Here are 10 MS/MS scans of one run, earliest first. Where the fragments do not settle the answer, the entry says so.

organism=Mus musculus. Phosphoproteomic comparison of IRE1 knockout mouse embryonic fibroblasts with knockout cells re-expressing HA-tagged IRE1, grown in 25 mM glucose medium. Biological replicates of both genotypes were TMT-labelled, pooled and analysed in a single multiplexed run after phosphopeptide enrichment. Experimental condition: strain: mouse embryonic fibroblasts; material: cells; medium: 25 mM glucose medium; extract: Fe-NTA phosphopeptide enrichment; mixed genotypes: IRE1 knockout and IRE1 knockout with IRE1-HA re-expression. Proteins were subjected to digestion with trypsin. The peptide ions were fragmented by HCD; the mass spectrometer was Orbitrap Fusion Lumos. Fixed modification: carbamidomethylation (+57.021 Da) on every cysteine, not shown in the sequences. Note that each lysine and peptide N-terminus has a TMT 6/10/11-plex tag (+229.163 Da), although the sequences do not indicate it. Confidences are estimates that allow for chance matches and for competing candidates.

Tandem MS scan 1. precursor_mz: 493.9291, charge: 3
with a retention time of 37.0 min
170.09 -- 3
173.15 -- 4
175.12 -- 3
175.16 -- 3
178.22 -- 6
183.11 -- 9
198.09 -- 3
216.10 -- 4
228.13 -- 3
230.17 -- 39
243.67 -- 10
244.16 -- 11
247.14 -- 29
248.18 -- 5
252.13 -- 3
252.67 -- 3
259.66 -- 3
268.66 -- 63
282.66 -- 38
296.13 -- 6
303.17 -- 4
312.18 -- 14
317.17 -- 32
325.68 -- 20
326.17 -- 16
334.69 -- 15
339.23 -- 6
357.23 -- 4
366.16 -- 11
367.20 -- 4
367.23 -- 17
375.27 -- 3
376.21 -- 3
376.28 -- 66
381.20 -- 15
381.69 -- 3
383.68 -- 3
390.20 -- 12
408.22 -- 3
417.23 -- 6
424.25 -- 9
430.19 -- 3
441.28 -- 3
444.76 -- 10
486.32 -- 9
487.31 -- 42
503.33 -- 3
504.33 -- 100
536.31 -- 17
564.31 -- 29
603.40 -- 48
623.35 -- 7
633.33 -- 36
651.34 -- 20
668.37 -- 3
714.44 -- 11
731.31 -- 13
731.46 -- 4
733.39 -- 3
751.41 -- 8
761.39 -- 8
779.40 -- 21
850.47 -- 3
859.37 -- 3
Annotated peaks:
m/z 198.09: int. SQ-H2O
m/z 216.10: int. SQ
m/z 228.13: int. QV
m/z 230.17: tag ion
m/z 244.16: y2-NH3++
m/z 247.14: b3-H3PO4++
m/z 252.67: y2++
m/z 282.66: b4-H3PO4++
m/z 296.13: b3++
m/z 326.17: b5-H3PO4++
m/z 339.23: a1
m/z 366.16: b5-H2O++
m/z 367.23: b1
m/z 376.28: y1
m/z 390.20: b6-H3PO4++
m/z 424.25: b2
m/z 430.19: b6-H2O++
m/z 486.32: y2-H2O
m/z 487.31: y2-NH3
m/z 504.33: y2
m/z 564.31: b4-H3PO4
m/z 603.40: y3
m/z 651.34: b5-H3PO4
m/z 714.44: y4-NH3
m/z 731.31: b5-H2O
m/z 731.46: y4
m/z 779.40: b6-H3PO4
m/z 859.37: b6-H2O
Best hit: HGS[+79.9663]ASQVQK (prob. 99%)
Calculated monoisotopic mass: 1478.7648 Da
Precursor error: +0.4 ppm

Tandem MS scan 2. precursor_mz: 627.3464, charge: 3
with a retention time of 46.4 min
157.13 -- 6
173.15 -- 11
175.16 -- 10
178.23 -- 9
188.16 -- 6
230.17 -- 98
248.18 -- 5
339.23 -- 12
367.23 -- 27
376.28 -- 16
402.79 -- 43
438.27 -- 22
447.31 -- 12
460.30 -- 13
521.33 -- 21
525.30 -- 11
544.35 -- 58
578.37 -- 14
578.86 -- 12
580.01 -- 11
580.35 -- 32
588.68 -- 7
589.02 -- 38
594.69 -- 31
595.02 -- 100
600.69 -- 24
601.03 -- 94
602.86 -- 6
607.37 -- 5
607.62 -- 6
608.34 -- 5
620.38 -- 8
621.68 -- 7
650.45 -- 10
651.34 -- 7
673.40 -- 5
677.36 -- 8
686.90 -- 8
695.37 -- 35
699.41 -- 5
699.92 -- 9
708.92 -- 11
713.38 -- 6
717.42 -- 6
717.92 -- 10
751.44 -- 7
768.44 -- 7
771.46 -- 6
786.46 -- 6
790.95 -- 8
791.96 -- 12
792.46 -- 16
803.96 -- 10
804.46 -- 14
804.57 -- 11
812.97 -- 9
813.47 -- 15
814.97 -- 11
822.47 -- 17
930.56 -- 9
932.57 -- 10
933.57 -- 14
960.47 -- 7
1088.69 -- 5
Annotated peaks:
m/z 230.17: tag ion
m/z 339.23: a1
m/z 367.23: b1
m/z 376.28: y1
m/z 402.79: y3++
m/z 438.27: b2
m/z 447.31: y2
m/z 460.30: y4++
m/z 525.30: b3
m/z 544.35: y6++
m/z 578.86: y7-H3PO4++
m/z 594.69: prec-H3PO4+++
m/z 608.34: b4-H2O
m/z 621.68: prec-NH3+++
m/z 695.37: b5-H3PO4
m/z 713.38: y9-NH3++
m/z 804.57: y3
Best hit: HASTS[+79.9663]PADKAK (prob. 95%)
Calculated monoisotopic mass: 1879.0173 Da
Precursor error: +0.0 ppm

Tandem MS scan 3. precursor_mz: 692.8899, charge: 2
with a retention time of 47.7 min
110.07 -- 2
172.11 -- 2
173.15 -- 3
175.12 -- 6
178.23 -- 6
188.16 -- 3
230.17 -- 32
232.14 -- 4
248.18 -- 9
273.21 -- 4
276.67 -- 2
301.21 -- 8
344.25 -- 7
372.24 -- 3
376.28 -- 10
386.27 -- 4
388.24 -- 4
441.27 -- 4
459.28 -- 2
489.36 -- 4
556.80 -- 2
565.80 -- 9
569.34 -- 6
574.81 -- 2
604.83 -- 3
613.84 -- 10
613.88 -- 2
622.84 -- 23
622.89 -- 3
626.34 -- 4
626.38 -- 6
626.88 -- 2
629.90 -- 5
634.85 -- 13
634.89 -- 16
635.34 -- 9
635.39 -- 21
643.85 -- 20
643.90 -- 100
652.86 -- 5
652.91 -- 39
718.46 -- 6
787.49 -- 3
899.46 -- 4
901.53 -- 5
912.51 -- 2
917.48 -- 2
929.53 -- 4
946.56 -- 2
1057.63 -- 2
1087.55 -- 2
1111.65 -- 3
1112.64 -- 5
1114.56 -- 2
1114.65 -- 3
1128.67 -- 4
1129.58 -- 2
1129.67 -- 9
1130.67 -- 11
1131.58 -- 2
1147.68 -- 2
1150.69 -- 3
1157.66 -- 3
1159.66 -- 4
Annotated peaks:
m/z 230.17: tag ion
m/z 376.28: y1
m/z 386.27: b1
m/z 489.36: y2
m/z 569.34: b3-H3PO4
m/z 643.90: prec-H3PO4++
m/z 718.46: y4
m/z 787.49: y5-H3PO4
m/z 901.53: y6-H3PO4
Best hit: RNS[+79.9663]TQLK (prob. 98%)
Calculated monoisotopic mass: 1383.7641 Da
Precursor error: +0.8 ppm
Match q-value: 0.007

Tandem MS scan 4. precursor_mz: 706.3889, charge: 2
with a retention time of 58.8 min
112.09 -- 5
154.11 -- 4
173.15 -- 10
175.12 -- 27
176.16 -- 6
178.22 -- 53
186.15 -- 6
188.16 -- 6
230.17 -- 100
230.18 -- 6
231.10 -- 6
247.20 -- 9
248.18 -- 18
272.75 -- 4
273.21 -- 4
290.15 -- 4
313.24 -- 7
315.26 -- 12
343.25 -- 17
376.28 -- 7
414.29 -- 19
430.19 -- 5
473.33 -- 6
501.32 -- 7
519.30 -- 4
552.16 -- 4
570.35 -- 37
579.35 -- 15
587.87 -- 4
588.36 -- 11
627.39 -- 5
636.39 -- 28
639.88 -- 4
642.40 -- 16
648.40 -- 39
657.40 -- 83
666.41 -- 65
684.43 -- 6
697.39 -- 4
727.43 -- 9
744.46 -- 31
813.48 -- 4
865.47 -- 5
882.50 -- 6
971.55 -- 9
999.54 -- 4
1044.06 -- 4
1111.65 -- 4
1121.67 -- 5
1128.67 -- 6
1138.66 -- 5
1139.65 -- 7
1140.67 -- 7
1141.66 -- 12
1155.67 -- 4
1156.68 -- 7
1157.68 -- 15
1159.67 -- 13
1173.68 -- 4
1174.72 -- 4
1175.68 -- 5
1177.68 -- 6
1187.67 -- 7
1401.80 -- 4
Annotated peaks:
m/z 112.09: imm R-NH3
m/z 175.12: y1
m/z 230.17: tag ion
m/z 290.15: y2
m/z 315.26: a1
m/z 343.25: b1
m/z 414.29: b2
m/z 473.33: a3
m/z 501.32: b3
m/z 570.35: b4-H3PO4
m/z 657.40: prec-H3PO4++
m/z 697.39: prec-H2O++
m/z 727.43: y4-NH3
m/z 744.46: y4
m/z 813.48: y5-H3PO4
m/z 971.55: y7-H3PO4
Best hit: LASS[+79.9663]PKDR (prob. 99%)
Calculated monoisotopic mass: 1410.7638 Da
Precursor error: -0.4 ppm
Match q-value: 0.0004

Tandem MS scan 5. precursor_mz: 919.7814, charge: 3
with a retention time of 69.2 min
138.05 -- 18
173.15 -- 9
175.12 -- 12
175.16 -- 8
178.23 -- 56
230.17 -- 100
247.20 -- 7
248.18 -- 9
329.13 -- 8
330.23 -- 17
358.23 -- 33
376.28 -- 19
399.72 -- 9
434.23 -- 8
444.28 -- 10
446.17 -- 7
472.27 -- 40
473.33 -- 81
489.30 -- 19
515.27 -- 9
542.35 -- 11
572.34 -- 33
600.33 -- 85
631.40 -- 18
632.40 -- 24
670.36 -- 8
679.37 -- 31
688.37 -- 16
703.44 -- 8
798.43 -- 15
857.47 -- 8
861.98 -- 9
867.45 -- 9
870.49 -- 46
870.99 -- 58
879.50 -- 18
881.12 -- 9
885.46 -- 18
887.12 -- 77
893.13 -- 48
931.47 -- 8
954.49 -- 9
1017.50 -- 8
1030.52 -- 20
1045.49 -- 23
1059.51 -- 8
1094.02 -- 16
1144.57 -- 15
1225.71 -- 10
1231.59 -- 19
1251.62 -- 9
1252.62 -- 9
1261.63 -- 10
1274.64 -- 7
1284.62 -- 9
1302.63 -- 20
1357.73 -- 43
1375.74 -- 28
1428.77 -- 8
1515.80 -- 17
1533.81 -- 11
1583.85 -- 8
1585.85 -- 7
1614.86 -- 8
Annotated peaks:
m/z 230.17: tag ion
m/z 330.23: a1
m/z 358.23: b1
m/z 376.28: y1
m/z 444.28: a2
m/z 446.17: int. PTSC
m/z 472.27: b2
m/z 473.33: y2
m/z 542.35: y3-H3PO4
m/z 572.34: a3
m/z 600.33: b3
m/z 679.37: b4-H2O
m/z 798.43: b5
m/z 857.47: a6
m/z 867.45: b6-H2O
m/z 885.46: b6
m/z 887.12: prec-H3PO4+++
m/z 931.47: y16-H3PO4++
m/z 1017.50: a7
m/z 1030.52: y18-H3PO4++
m/z 1045.49: b7
m/z 1059.51: b18++
m/z 1094.02: b19-H3PO4++
m/z 1144.57: b8
m/z 1231.59: b9
m/z 1274.64: a10
m/z 1284.62: b10-H2O
m/z 1302.63: b10
m/z 1357.73: y11-H3PO4
m/z 1428.77: y12-H3PO4
m/z 1515.80: y13-H3PO4
m/z 1614.86: y14-H3PO4
Best hit: QNQPTSCVSAPASSETSRS[+79.9663]PK (prob. 95%)
Calculated monoisotopic mass: 2756.3206 Da
Precursor error: +0.6 ppm

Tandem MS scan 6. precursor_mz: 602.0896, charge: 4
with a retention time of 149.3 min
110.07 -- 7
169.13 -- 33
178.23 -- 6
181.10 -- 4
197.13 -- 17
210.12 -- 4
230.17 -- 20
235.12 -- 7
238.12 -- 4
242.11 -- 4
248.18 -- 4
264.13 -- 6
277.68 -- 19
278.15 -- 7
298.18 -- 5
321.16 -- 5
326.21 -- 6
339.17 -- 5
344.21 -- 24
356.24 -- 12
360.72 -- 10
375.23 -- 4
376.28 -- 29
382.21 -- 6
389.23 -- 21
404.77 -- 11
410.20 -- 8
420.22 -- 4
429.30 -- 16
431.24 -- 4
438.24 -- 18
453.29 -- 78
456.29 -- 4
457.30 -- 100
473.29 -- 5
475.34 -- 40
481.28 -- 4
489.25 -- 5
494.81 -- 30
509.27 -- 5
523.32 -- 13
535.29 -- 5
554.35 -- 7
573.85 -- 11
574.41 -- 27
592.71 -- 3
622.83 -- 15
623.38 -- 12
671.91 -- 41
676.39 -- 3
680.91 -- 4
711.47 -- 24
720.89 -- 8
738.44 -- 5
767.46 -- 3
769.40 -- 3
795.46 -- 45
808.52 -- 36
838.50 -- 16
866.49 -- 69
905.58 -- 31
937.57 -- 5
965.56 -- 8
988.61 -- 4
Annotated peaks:
m/z 110.07: imm H
m/z 169.13: int. VP-CO
m/z 197.13: int. VP
m/z 230.17: tag ion
m/z 235.12: int. PH
m/z 242.11: int. PSG
m/z 298.18: int. PVT
m/z 339.17: int. PPSG
m/z 344.21: b1
m/z 356.24: y4++
m/z 376.28: y1
m/z 404.77: y5++
m/z 410.20: int. PPSGA
m/z 429.30: a2
m/z 431.24: int. PPHV
m/z 453.29: y6++
m/z 457.30: b2
m/z 475.34: y2
m/z 494.81: y7-H3PO4++
m/z 509.27: int. PPSGAV
m/z 523.32: y8-H3PO4++
m/z 535.29: y7-NH3++
m/z 554.35: b3
m/z 573.85: y9-H3PO4++
m/z 574.41: y3
m/z 622.83: y9++
m/z 623.38: y10-H3PO4++
m/z 671.91: y11-H3PO4++
m/z 711.47: y4
m/z 720.89: y11++
m/z 738.44: b5
m/z 767.46: a6
m/z 795.46: b6
m/z 808.52: y5
m/z 838.50: a7
m/z 866.49: b7
m/z 905.58: y6
m/z 937.57: a8
m/z 965.56: b8
m/z 988.61: y7-H3PO4
Best hit: NLPPSGAVPVTGT[+79.9663]PPHVVK (prob. 99%)
Calculated monoisotopic mass: 2404.3285 Da
Precursor error: +0.3 ppm
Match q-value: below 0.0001

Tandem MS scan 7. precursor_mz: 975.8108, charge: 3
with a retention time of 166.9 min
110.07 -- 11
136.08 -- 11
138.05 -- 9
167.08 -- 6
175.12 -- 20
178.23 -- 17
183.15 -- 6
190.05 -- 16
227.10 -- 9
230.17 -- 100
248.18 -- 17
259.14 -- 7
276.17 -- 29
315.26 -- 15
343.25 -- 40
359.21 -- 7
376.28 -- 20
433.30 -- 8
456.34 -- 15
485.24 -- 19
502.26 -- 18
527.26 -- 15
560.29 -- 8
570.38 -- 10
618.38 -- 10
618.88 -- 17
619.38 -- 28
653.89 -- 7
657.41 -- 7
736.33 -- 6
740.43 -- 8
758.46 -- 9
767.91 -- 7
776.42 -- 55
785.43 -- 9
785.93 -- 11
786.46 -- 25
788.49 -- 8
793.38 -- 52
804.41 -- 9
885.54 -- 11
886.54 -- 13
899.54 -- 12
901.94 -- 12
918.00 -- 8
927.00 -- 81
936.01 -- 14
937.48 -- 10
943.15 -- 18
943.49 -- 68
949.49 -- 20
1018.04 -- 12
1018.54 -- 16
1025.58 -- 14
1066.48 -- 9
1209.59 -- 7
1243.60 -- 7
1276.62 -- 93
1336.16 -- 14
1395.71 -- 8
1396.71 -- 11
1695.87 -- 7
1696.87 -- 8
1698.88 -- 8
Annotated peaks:
m/z 136.08: imm Y
m/z 175.12: y1
m/z 227.10: int. PE
m/z 230.17: tag ion
m/z 259.14: y2-NH3
m/z 276.17: y2
m/z 315.26: a1
m/z 343.25: b1
m/z 456.34: b2
m/z 485.24: y4-NH3
m/z 502.26: y4
m/z 527.26: int. PSRAD
m/z 570.38: b3
m/z 657.41: b4
m/z 758.46: a5
m/z 776.42: b13-H3PO4++
m/z 786.46: b5
m/z 793.38: y6
m/z 899.54: b6
m/z 901.94: y16++
m/z 943.15: prec-H3PO4+++
m/z 1018.04: b18-H3PO4++
m/z 1018.54: b18-H3PO4++ 13C
m/z 1025.58: b8-H3PO4
m/z 1066.48: y9
m/z 1276.62: y11
Best hit: LINSELGS[+79.9663]PSRADPLSADYQPETR (prob. 98%)
Calculated monoisotopic mass: 2924.4120 Da
Precursor error: -0.5 ppm
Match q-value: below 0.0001

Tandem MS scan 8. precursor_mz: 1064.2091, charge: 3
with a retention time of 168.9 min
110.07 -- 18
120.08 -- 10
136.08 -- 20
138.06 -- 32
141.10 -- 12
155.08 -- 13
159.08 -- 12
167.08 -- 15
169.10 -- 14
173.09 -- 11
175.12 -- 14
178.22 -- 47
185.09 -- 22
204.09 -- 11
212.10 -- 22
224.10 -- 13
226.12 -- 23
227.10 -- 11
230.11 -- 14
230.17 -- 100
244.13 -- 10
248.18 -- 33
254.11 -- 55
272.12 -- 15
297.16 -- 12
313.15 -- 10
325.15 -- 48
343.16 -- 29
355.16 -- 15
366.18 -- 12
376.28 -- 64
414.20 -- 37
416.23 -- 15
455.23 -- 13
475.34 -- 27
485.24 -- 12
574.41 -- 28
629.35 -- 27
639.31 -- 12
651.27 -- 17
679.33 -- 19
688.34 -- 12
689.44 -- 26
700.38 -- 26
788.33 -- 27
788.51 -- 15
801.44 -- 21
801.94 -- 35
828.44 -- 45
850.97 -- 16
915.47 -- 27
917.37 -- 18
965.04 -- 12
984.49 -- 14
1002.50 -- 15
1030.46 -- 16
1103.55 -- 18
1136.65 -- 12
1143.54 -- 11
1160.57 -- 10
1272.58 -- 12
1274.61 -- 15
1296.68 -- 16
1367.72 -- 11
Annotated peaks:
m/z 136.08: imm Y
m/z 230.17: tag ion
m/z 376.28: y1
m/z 416.23: b2
m/z 475.34: y2
m/z 574.41: y3
m/z 629.35: b4
m/z 689.44: y4
m/z 700.38: b5
m/z 788.51: y5
m/z 828.44: b6
m/z 915.47: b7
m/z 984.49: b8-H2O
m/z 1002.50: b8
m/z 1103.55: b9
m/z 1136.65: y9
m/z 1143.54: b10-NH3
m/z 1160.57: b10
m/z 1274.61: b11
m/z 1296.68: y10
m/z 1367.72: y11
Best hit: ADVNAQSSTGNTALTYACAGGYVDVVK (prob. 99%)
Calculated monoisotopic mass: 3189.6018 Da
Precursor error: +1.2 ppm
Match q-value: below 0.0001

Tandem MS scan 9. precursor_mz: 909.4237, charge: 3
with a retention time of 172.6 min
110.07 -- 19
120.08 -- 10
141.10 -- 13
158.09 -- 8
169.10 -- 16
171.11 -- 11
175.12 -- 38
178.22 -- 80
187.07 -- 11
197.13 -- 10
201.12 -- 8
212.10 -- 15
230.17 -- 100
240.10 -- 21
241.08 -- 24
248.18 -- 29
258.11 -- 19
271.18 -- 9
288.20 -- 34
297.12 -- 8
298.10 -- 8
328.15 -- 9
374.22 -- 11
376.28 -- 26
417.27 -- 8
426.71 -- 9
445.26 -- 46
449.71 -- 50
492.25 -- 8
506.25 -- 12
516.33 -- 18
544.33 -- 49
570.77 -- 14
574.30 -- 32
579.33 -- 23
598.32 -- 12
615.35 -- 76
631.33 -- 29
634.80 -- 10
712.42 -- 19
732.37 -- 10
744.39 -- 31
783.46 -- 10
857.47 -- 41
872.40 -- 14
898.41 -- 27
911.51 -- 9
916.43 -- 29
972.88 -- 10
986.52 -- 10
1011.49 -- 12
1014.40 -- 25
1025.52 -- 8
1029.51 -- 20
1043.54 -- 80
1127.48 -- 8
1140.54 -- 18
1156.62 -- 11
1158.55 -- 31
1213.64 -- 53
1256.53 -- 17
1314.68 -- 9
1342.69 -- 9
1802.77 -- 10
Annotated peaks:
m/z 158.09: y1-NH3
m/z 171.11: int. GL
m/z 175.12: y1
m/z 187.07: int. EG
m/z 230.17: tag ion
m/z 240.10: int. EQ-H2O
m/z 258.11: int. EQ
m/z 271.18: y2-NH3
m/z 288.20: y2
m/z 328.15: int. EPT
m/z 374.22: b2
m/z 417.27: a3
m/z 445.26: b3
m/z 574.30: b4
m/z 598.32: y5-NH3
m/z 615.35: y5
m/z 631.33: b5
m/z 732.37: b6
m/z 744.39: y6
m/z 857.47: y7
m/z 916.43: b8-H3PO4
m/z 986.52: y8
m/z 1014.40: b8
m/z 1025.52: y9-H2O
m/z 1029.51: b9-H3PO4
m/z 1043.54: y9
m/z 1127.48: b9
m/z 1156.62: y10
m/z 1158.55: b10-H3PO4
m/z 1213.64: y11
m/z 1256.53: b10
m/z 1342.69: y12
Best hit: GSAEGTS[+79.9663]DLEQEGLGEIEPTEIR (prob. 95%)
Calculated monoisotopic mass: 2725.2534 Da
Precursor error: -1.5 ppm
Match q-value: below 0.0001

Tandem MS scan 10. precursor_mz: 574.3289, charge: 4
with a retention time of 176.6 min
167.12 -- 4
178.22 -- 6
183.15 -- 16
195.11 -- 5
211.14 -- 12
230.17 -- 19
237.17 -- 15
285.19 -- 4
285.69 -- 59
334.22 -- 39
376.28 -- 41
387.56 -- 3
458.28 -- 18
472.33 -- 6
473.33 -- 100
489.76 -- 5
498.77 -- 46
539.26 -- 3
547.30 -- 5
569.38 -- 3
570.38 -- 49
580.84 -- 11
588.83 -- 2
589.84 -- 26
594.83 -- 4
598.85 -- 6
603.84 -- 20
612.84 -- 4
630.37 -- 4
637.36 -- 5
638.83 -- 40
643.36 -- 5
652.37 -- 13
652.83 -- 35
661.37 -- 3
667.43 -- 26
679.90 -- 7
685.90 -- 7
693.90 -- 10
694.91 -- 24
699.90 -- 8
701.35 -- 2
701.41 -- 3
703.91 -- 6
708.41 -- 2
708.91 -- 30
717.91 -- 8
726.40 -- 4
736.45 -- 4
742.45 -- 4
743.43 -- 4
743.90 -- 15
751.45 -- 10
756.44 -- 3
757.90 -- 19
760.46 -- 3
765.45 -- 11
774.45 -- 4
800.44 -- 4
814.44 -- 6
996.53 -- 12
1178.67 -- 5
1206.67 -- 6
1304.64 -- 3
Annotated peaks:
m/z 167.12: int. PP-CO
m/z 183.15: int. PI-CO
m/z 195.11: int. PP
m/z 211.14: int. PI
m/z 230.17: tag ion
m/z 237.17: y2++
m/z 285.69: y3++
m/z 334.22: y4++
m/z 376.28: y1
m/z 458.28: b2
m/z 473.33: y2
m/z 498.77: b7-H3PO4++
m/z 547.30: b8-H3PO4++
m/z 570.38: y3
m/z 603.84: b9-H3PO4++
m/z 652.37: b10-H3PO4++
m/z 652.83: b9++
m/z 667.43: y4
m/z 701.35: b10++
m/z 708.91: b11-H3PO4++
m/z 726.40: b4-NH3
m/z 743.43: b4
m/z 757.90: b11++
m/z 765.45: b12-H3PO4++
m/z 814.44: b12++
m/z 996.53: b7-H3PO4
m/z 1206.67: b9-H3PO4
m/z 1304.64: b9
Best hit: LDERPSS[+79.9663]PIPLLPPPK (prob. 80%) / LDERPS[+79.9663]SPIPLLPPPK (prob. 20%)
The peaks do not settle the modification site.